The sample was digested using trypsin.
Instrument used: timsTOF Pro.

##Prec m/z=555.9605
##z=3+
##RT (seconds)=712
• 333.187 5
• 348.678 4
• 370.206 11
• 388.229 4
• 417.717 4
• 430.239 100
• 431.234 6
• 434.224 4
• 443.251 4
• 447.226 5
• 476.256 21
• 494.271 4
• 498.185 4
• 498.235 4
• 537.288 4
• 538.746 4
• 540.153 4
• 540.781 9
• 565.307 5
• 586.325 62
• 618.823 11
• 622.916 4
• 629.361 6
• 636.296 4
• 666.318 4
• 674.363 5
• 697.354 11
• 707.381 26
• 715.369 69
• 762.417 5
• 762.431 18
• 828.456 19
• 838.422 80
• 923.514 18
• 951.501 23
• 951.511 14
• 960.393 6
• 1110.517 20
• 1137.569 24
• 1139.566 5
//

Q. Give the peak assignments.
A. y(3)+ at 333.187, y(4)+ at 430.239, b(9)++ at 476.256, b(4)+ at 494.271, b(10)++ at 540.781, b(5)+ at 565.307, y(6)+ at 586.325, b(12)++ at 618.823, y(7)-H2O+ at 697.354, b(7)+ at 707.381, y(7)+ at 715.369, y(8)+ at 828.456, b(8)+ at 838.422, a(9)+ at 923.514, b(9)+ at 951.511, b(11)+ at 1137.569

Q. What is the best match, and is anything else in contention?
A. VKEHAAAMIEGVPGTR
How sure: firm
Could also be: none close